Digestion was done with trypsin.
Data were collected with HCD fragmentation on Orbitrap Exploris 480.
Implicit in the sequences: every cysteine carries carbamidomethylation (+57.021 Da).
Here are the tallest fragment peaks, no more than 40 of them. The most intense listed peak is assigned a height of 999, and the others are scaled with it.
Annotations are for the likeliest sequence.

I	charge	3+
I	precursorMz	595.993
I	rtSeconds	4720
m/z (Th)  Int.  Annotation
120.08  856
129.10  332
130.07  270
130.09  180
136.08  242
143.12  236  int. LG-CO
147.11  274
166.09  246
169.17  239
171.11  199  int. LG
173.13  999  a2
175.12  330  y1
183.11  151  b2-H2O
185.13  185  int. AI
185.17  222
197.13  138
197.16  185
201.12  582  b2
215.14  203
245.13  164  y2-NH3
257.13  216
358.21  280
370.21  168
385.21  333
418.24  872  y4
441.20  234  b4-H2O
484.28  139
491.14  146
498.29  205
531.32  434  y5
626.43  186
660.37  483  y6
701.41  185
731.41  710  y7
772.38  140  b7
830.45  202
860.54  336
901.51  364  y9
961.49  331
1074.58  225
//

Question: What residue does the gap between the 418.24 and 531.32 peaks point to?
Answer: The residue matching the gap of 113.08 is leucine or isoleucine (L/I), residue mass 113.08.

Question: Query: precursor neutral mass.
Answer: It comes to 1784.957 Da, via (m/z − 1.00728) × 3.

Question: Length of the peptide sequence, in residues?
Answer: The peptide is 17 residues long.

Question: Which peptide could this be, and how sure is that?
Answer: TVEEAIELGLAELGVSR
ID confidence: almost certain, 99%